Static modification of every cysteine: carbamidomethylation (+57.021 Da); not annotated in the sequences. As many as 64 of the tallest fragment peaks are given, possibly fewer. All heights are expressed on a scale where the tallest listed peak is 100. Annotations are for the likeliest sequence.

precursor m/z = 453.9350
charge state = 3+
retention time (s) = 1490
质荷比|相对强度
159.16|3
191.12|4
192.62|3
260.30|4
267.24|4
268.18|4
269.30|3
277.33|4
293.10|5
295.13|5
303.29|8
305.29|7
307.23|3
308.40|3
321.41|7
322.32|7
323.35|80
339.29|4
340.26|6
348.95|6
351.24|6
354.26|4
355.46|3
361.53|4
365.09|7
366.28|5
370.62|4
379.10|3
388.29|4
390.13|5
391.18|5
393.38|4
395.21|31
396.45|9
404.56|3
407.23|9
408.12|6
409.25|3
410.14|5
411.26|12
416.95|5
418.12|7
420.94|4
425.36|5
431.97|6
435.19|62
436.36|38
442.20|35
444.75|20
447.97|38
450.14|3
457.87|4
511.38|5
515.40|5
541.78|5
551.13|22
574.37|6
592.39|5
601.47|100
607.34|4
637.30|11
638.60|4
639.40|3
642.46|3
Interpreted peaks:
159.16 → b2
388.29 → y3
442.20 → b9-H2O++ or y4-NH3
447.97 → prec-H2O+++
551.13 → y10++
601.47 → y11++
637.30 → y12++
Potential peptides:
1. SATADKVLDALKK, very high
Mods: none; Chemical formula: C59H106N16O20; Mass error: +4.6 ppm; Share of listed intensity explained: 30%; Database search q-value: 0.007; Protein's organism: Lactiplantibacillus plantarum

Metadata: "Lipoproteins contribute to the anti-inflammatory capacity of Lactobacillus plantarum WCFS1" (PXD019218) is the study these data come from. The sample originates from Lactiplantibacillus plantarum WCFS1. Recorded for this sample: strain: WCFS1; material: culture supernatant proteins; medium: chemically defined medium; extract: TCA precipitation, SDS-PAGE gel slices; genotype: wild type; fraction: gel slice 1. Proteins were digested with trypsin. These are CID spectra acquired on LTQ Orbitrap. Fragment tolerance: 0.5 m/z.